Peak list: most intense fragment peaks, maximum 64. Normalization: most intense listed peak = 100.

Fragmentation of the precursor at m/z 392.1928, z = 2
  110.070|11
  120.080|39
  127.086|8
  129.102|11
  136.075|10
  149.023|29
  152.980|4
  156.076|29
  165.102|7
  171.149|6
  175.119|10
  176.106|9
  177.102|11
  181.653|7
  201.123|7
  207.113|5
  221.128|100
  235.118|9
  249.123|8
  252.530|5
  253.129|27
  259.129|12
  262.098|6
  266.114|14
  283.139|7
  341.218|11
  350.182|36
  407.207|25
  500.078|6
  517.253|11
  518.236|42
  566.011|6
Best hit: TFQGPPH, almost certain
Share of listed intensity explained: 63% | Bond coverage: 5 of 6 | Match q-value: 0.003 | Stretches of unproven order: T1-F2
Fragment ions: 221.128 is a2 | 518.236 is y5-NH3 | 120.080 is imm. F | 350.182 is y3 | 156.076 is y1 | 253.129 is y2 | 407.207 is y4 | 110.070 is imm. H | 235.118 is y2-H2O | 249.123 is b2 | 283.139 is internal-QGP

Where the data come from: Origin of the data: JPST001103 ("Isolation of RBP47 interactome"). The sample was sourced from Arabidopsis thaliana. Sample details: material: leaf; extract: anti-GFP immunoprecipitate, on-bead tryptic digest. Proteolysis: trypsin. Which instrument? LTQ Orbitrap.